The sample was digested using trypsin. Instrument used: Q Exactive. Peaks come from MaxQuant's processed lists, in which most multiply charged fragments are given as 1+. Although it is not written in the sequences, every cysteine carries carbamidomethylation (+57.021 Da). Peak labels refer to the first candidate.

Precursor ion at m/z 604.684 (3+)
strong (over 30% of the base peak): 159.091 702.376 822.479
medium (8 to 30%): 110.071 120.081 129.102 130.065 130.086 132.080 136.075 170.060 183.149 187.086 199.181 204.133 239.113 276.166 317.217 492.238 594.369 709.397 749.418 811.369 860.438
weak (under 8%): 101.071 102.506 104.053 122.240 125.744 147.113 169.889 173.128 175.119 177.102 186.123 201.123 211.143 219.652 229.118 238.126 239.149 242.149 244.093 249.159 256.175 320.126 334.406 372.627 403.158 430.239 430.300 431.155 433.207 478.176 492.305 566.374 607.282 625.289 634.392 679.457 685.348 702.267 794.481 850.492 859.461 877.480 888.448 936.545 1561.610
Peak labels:
- 101.071: immonium Q
- 120.081: immonium F
- 129.102: y1-18
- 130.086: y1-17
- 147.113: y1
- 186.123: y2-18
- 201.123: a2
- 204.133: y2
- 229.118: b2
- 242.149: GAL internal
- 317.217: y3
- 320.126: DGF internal
- 430.239: y8-18^2
- 430.300: y4
- 433.207: DGFI internal
- 634.392: y6
- 709.397: b7
- 749.418: y7
- 794.481: a8
- 822.479: b8
- 859.461: y8-18
- 860.438: y8-17
- 877.480: y8
Peptide: IDVRPGALIQDGFIIGK - 99%
Modifications: none
Molecular formula: C83H138N22O23
Calculated monoisotopic mass: 1811.0305 Da
Intensity explained: 35%
Cleavages seen: 10 of 16
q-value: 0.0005
Stretches of unproven order: I1-D2, V3-A7, G12-F13